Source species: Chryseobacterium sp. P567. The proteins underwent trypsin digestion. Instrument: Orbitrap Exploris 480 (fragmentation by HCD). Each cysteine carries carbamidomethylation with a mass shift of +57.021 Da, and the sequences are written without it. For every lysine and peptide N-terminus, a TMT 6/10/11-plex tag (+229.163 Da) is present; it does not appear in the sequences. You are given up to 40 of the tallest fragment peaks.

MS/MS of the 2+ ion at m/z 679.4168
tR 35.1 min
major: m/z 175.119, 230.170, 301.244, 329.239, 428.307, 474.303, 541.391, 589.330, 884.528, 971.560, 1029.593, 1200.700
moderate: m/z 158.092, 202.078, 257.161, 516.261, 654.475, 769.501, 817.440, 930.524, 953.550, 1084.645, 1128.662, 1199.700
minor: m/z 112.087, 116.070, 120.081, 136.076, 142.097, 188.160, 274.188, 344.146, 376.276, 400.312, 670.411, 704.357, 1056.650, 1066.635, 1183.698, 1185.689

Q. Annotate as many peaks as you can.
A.
ion	m/z
y4	474.303
intact tag	230.170
y1	175.119
y5	589.330
y9	1029.593
b1	329.239
b6	884.528
b2	428.307
b3	541.391
b7	971.560
a1	301.244
b5	769.501
y8	930.524
b4	654.475
y7	817.440
y2-NH3	257.161
b7-H2O	953.550
b8	1084.645
y1-NH3	158.092
y6	704.357
precursor-H2O 2+	670.411
b8-H2O	1066.635
y2	274.188
a2	400.312
a8	1056.650
IDD internal	344.146
R-NH3 immonium	112.087

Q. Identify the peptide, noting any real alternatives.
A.
- VVIIDDSIVR [99%]

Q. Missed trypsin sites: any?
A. None present.

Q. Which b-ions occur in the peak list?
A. b1, b2, b3, b4, b5, b6, b7 and b8.